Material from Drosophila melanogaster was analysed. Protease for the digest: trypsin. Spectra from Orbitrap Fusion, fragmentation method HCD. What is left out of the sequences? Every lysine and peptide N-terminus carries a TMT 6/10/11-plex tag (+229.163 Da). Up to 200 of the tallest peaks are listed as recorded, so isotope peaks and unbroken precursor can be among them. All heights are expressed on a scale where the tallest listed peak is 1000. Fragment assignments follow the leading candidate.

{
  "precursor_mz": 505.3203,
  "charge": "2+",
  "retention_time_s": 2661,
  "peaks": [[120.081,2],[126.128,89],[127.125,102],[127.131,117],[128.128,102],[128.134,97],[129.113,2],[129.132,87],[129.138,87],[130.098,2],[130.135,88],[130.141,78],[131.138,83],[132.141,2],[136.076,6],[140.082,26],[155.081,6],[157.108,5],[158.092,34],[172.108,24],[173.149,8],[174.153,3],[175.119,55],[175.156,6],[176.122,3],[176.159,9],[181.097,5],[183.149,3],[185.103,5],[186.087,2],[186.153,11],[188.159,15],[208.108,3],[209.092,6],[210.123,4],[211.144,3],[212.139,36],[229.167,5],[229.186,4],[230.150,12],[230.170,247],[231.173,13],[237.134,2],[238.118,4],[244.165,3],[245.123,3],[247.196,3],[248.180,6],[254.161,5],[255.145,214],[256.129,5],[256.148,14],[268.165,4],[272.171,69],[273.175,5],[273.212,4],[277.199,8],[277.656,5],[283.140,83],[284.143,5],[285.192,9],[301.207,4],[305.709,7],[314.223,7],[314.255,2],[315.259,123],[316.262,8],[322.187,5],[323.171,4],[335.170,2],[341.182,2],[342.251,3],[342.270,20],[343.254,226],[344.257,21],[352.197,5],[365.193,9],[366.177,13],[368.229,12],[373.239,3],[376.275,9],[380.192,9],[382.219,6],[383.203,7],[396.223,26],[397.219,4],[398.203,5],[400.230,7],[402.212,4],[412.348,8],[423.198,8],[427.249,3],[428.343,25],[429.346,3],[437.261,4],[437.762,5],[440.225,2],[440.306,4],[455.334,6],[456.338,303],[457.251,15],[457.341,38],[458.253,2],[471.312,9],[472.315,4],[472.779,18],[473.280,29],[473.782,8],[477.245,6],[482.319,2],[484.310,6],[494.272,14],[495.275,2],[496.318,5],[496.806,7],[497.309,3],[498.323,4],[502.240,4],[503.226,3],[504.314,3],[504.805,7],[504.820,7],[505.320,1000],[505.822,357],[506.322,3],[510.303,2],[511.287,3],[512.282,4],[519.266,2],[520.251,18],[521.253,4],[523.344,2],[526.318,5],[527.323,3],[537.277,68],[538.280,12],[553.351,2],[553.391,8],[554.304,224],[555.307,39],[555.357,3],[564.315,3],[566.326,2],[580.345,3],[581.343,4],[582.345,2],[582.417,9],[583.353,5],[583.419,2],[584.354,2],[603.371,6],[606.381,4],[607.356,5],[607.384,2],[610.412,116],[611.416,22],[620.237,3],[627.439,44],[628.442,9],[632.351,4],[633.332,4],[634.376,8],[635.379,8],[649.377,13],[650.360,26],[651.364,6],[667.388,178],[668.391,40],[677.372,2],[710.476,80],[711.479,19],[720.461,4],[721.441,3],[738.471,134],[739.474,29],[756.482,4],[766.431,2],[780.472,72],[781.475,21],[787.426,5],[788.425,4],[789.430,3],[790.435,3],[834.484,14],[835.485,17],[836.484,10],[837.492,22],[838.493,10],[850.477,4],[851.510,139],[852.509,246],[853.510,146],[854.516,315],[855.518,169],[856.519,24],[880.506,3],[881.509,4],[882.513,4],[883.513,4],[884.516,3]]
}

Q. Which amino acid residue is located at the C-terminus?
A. Arginine, symbol R.

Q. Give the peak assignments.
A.
m/z 175.12: y1
m/z 272.17: y2
m/z 400.23: y3
m/z 457.25: y4
m/z 554.30: y5
m/z 277.66: y5^2
m/z 667.39: y6
m/z 343.25: b1
m/z 456.34: b2
m/z 553.39: b3
m/z 610.41: b4
m/z 738.47: b5
m/z 157.11: y1-H2O
m/z 158.09: y1-NH3
m/z 254.16: y2-H2O
m/z 255.15: y2-NH3
m/z 382.22: y3-H2O
m/z 383.20: y3-NH3
m/z 440.23: y4-NH3
m/z 537.28: y5-NH3
m/z 650.36: y6-NH3
m/z 720.46: b5-H2O
m/z 721.44: b5-NH3
m/z 315.26: a1
m/z 428.34: a2
m/z 582.42: a4
m/z 710.48: a5
m/z 496.32: precursor-H2O^2
m/z 496.81: precursor-NH3^2
m/z 505.32: precursor^2
m/z 155.08: PG internal
m/z 183.15: LP-CO internal
m/z 186.09: GQ internal
m/z 211.14: LP internal
m/z 268.17: LPG internal
m/z 283.14: PGQ internal
m/z 380.19: PGQP internal
m/z 396.22: LPGQ internal
m/z 129.11: imm R
m/z 230.17: whole tag
m/z 126.13: tag reporter
m/z 127.13: tag reporter
m/z 127.13: tag reporter
m/z 128.13: tag reporter
m/z 128.13: tag reporter
m/z 129.13: tag reporter
m/z 129.14: tag reporter
m/z 130.14: tag reporter
m/z 130.14: tag reporter
m/z 131.14: tag reporter
m/z 132.14: tag reporter isotope
m/z 176.12: y1 isotope
m/z 231.17: whole tag isotope
m/z 256.15: y2-NH3 isotope
m/z 273.18: y2 isotope
m/z 284.14: PGQ internal isotope
m/z 316.26: a1 isotope
m/z 344.26: b1 isotope
m/z 429.35: a2 isotope
m/z 457.34: b2 isotope
m/z 458.25: y4 isotope
m/z 497.31: precursor-NH3^2 isotope
m/z 505.82: precursor^2 isotope
m/z 506.32: precursor^2 2nd isotope
m/z 538.28: y5-NH3 isotope
m/z 555.31: y5 isotope
m/z 583.42: a4 isotope
m/z 611.42: b4 isotope
m/z 651.36: y6-NH3 isotope
m/z 668.39: y6 isotope
m/z 711.48: a5 isotope
m/z 739.47: b5 isotope

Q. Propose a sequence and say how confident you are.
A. ILPGQPR - very high, 99%

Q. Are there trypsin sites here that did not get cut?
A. Zero missed sites.